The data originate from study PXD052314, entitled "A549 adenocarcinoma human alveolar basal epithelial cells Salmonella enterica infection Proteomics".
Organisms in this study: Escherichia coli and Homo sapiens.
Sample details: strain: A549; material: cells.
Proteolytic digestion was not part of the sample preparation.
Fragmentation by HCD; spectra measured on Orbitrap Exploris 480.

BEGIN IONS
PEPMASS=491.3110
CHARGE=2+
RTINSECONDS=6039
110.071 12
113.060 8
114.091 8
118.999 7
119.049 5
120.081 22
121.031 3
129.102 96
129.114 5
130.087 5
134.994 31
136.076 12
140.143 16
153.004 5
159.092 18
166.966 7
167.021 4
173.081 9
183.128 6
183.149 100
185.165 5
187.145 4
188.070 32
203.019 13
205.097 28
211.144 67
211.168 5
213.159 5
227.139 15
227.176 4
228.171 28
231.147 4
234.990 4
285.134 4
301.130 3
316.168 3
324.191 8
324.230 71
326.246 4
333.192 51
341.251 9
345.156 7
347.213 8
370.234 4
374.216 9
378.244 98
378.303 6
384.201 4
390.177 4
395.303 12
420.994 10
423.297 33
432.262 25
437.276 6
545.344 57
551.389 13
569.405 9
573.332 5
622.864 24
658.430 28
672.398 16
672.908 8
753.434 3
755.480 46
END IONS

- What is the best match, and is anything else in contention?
  (ac)-ALPIIVKW 99%

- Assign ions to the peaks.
  159.09 (immonium W), 205.10 (y1), 227.14 (b2), 316.17 (y2-NH3), 324.19 (b3), 324.23 (LPI internal), 326.25 (IIV internal), 333.19 (y2), 378.24 (y6²⁺), 423.30 (PIIV internal), 432.26 (y3), 437.28 (b4), 545.34 (y4), 551.39 (PIIVK internal), 658.43 (y5), 755.48 (y6)

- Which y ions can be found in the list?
  y1, y2, y3, y4, y5 and y6.